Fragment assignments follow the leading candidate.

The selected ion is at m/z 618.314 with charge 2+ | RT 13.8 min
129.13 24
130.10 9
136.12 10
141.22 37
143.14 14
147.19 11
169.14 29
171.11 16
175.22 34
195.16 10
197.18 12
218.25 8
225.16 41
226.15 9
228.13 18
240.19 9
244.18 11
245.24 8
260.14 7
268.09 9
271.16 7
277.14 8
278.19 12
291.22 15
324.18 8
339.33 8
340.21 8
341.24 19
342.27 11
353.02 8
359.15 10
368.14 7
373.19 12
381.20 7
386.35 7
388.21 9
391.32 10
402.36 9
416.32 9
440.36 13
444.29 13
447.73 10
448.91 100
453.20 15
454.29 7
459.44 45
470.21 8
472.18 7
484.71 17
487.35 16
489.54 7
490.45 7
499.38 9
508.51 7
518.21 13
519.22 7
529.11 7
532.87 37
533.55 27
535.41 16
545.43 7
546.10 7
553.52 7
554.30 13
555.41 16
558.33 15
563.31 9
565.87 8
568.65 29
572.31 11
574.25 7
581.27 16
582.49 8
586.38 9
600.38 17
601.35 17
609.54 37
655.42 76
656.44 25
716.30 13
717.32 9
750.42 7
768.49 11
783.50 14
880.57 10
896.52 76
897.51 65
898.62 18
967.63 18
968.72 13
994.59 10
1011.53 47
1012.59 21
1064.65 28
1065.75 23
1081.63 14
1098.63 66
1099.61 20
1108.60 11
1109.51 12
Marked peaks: y1 at 175.22, y3 at 359.15, y4 at 416.32, y5 at 487.35, y6 at 558.33, y7 at 655.42, y8 at 783.50, y9 at 897.51, y10 at 1011.53, y11 at 1098.63, b2 at 225.16, b4 at 453.20, b5 at 581.27, y3-H2O at 341.24, y10-NH3 at 994.59, y11-NH3 at 1081.63, b5-H2O at 563.31, a2 at 197.18, precursor-H2O^2 at 609.54, y7+i at 656.44, y9+i at 898.62, y10+i at 1012.59, y11+i at 1099.61
Suggested sequence: HSNNQPAAGALR
Reliability: confident, 99%
Chemical formula: C50H82N20O17
Calculated mass: 1234.6167 Da
Intensity explained: 35%
Cleavages seen: 10 of 11
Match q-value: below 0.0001
From protein: Selenocysteine insertion sequence-binding protein 2-like (SECISBP2L, Q93073)
Location: 279-290
Precursor neutral mass: 1234.613 Da

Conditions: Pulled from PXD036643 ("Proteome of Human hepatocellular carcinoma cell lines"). Species of origin: Homo sapiens. Conditions of this sample: run type: fraction series; strain: HCCLM3; material: cultured cells; health: hepatocellular carcinoma; medium: DMEM with 10% fetal bovine serum; extract: whole-cell lysate tryptic peptides, high-pH reversed-phase fractionated; fraction: 2. Proteolysis was carried out with trypsin. Measured on Q Exactive HF (HCD). Fragment m/z values are accurate only to about 0.5.